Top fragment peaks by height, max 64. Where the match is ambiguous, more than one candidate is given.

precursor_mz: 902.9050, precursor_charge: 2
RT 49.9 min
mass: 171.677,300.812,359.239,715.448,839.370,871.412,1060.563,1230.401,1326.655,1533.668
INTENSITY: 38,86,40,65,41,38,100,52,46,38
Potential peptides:
1. DDTM(ox)HETEDVKEAIR (prob. 0.90)
Modified residues: oxidation on M4; Calculated mass: 1803.7945 Da; Precursor mass error: +0.5 ppm; Matched intensity: 46%; Backbone bonds with an ion: 4 of 14; Measured neutral mass: 1803.795 Da
Assigned peaks:
y_3: 359.239
y_6: 715.448
y_9: 1060.563
y_11: 1326.655

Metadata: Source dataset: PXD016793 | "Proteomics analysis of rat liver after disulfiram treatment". The sample material stems from Rattus norvegicus. Sample conditions: strain: Sprague-Dawley; material: liver; treatment: none (standard diet alone); dose: 0 mg/kg body weight; medium: standard diet; time: 12 weeks. Proteolysis was carried out with trypsin. For these measurements the instrument was Q Exactive and fragmentation was done by HCD.